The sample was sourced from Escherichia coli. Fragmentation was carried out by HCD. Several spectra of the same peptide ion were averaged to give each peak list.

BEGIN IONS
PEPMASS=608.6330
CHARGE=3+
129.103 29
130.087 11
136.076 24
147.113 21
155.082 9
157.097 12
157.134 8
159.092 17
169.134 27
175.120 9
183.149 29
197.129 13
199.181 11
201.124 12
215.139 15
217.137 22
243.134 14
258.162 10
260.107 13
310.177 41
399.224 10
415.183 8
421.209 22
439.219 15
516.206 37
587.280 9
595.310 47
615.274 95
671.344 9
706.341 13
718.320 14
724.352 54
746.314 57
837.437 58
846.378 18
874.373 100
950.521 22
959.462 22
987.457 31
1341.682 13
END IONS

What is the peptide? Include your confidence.
DRDEVMQILEGVEYK
Conf.: secure, 99%

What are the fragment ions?
  147.113 y1
  310.177 y2
  439.219 y3
  595.310 y5
  724.352 y6
  837.437 y7
  950.521 y8
  516.206 b4
  615.274 b5
  746.314 b6
  874.373 b7
  987.457 b8
  129.103 y1-H2O
  130.087 y1-NH3
  421.209 y3-H2O
  706.341 y6-H2O
  587.280 a5
  718.320 a6
  846.378 a7
  959.462 a8
  157.097 int. GV
  215.139 int. LE-CO
  243.134 int. LE
  260.107 int. MQ
  399.224 int. LEGV
  415.183 int. EGVE
  136.076 imm. Y

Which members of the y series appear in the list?
y1, y2, y3, y5, y6, y7 and y8.

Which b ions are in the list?
b4, b5, b6, b7 and b8.

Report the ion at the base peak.
m/z 874.373: b7, the first 7 residues (DRDEVMQ), charge 1+.